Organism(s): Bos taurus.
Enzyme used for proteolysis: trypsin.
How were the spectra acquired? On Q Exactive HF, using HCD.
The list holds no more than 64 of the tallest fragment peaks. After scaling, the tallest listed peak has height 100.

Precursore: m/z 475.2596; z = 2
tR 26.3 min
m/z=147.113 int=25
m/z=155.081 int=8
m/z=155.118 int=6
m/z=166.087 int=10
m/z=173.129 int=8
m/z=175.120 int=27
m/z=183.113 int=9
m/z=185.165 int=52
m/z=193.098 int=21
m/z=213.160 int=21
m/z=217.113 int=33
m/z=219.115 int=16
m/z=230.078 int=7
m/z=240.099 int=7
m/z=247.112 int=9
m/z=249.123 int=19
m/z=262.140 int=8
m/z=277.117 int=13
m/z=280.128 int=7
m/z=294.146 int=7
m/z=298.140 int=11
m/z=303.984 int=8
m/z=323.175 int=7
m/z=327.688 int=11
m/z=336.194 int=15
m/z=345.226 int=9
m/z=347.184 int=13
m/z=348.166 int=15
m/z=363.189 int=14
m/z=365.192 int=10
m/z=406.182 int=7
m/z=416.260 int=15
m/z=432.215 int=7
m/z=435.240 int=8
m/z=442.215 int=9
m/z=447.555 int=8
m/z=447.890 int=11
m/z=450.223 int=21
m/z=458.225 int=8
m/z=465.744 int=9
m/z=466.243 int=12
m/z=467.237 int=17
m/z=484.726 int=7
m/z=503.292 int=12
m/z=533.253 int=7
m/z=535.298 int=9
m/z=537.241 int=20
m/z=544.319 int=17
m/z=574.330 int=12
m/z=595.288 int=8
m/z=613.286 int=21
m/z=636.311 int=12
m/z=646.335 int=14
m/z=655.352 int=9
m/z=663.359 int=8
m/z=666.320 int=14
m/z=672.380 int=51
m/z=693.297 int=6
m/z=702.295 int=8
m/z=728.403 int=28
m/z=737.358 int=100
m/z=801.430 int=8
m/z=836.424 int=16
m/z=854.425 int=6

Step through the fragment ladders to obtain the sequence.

The precursor is at m/z 475.2596, its charge is 2+, and its neutral mass is 948.505 Da.

Reading the y ions from the C-terminus, with water plus a proton (19.018) as the start:
y1 175.120: +156.102 = R
y3 432.215: +257.095 = a gap that could be C(+57.02) + P, or E + Q
y4 595.288: +163.073 = Y
y5 666.320: +71.032 = A
y6 737.358: +71.038 = A
y7 836.424: +99.066 = V
Last y ion to whole peptide (MH+): 113.09 = L/I

From these steps alone: LVAAY(257.095 Da)R. L is written for L/I.

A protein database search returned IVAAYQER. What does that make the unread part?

257.095 Da is QE, whose residues add up to 257.101.
Total: 948.503 Da calculated, 948.505 Da from the precursor.

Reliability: 99%
Peaks accounted for:
y1 175.120
a2 185.165
b2 213.160
y4++ 298.140
y3 432.215
y4 595.288
y5 666.320
y6 737.358
y7 836.424